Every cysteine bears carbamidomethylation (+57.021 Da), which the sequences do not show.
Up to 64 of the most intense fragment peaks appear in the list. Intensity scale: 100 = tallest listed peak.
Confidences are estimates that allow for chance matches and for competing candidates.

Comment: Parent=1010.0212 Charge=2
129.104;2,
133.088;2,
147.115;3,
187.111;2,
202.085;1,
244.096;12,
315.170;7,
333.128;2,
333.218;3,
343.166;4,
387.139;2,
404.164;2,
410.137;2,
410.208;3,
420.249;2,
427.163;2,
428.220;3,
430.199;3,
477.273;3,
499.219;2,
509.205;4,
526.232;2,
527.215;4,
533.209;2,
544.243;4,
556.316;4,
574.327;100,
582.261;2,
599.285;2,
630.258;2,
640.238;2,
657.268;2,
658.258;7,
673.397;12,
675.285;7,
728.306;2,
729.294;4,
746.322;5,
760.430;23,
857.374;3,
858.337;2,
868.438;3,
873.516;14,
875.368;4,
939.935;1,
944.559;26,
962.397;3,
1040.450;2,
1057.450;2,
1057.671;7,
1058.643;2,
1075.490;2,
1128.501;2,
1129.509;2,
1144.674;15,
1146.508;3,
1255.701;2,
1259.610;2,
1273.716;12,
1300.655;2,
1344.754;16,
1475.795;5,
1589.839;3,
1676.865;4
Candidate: AGDVSNMAESIALSVPGSSVK [99%]
Modifications: none
Precursor error: +14.3 ppm
Share of listed intensity explained: 85%
Cleavages seen: 17 of 20
From protein: WxL domain-containing protein (RAK27_13215, A0AAW9K848)
Residues: 219-239
Taxon: Carnobacterium maltaromaticum
Measured neutral mass: 2018.028 Da
Order not shown by the fragments: A1-D3, S19-V20
Ions assigned:
mz,ion
574.327,y6
944.559,y10
760.430,y8
1344.754,y14
1144.674,y12
873.516,y9
244.096,b3
673.397,y7
1273.716,y13
658.258,b7-NH3
315.170,a4
675.285,b7
1475.795,y15
746.322,b8
527.215,b6-NH3
729.294,b8-NH3
343.166,b4
875.368,b9
556.316,y6-H2O
1676.865,y17
544.243,b6
1589.839,y16
430.199,b5
477.273,y5
428.220,int. PGSSV
962.397,b10
333.218,y3
147.115,y1
858.337,b9-NH3
129.104,y1-H2O
1075.490,b11
333.128,int. SNM
1255.701,y13-H2O
187.111,int. VS
728.306,b8-H2O
404.164,int. SNMA
420.249,y4
526.232,b6-H2O
1259.610,b13
202.085,int. SN

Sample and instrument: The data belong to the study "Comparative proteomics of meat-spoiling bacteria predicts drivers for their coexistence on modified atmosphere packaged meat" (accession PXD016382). Conditions of this sample: material: bacterial cells; medium: meat simulation medium; time: exponential growth phase. Peptides were generated by digestion with trypsin. Fragmentation: HCD; instrument: Q Exactive HF-X.